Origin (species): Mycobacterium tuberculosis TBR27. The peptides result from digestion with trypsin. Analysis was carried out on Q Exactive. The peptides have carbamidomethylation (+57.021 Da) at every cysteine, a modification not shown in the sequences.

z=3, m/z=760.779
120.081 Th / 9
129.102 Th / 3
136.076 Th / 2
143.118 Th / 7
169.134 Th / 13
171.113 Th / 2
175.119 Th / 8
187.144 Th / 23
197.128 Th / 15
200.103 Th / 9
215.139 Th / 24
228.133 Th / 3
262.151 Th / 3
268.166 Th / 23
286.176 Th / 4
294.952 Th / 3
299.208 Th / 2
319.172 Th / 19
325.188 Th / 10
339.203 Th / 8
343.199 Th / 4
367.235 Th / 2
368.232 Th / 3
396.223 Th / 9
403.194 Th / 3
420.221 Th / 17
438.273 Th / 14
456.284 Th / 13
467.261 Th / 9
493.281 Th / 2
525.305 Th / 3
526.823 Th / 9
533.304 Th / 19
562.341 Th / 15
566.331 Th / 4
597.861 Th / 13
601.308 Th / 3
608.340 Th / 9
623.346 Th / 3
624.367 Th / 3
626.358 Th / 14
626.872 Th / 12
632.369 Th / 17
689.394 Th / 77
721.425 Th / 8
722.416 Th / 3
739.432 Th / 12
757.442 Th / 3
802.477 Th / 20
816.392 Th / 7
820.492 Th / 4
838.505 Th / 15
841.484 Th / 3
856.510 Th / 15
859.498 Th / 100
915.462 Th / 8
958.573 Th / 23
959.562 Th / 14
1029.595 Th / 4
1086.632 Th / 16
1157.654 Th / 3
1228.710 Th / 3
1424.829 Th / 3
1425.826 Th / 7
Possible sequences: {"TLAGLSTIVPVAAGAVGIGVLTGSR": "99%"}
Modifications: none
Elemental formula: C101H178N28O31
Theoretical neutral mass: 2279.3213 Da
Share of listed intensity explained: 80%
Bond coverage: 20 of 24
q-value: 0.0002
Measured neutral mass: 2279.315 Da
Ions assigned:
143.118	int. GL-28
171.113	int. GL
175.119	y1
187.144	a2
197.128	b2-18
200.103	int. AAG
215.139	b2
228.133	int. GAV
262.151	y2
268.166	b3-18
286.176	b3
319.172	y3
325.188	b4-18
339.203	int. PVAA
343.199	b4
367.235	int. VPVA
396.223	int. PVAAG
403.194	y4-17
420.221	y4
438.273	b5-18
456.284	b5
467.261	int. PVAAGA
525.305	b6-18
533.304	y5
626.358	b7-18
632.369	y6
689.394	y7
739.432	b8-18
757.442	b8
802.477	y8
838.505	b9-18
841.484	y9-18
856.510	b9
859.498	y9
958.573	y10
959.562	y10 13C
1029.595	y11
1086.632	y12
1157.654	y13
1228.710	y14
1424.829	y16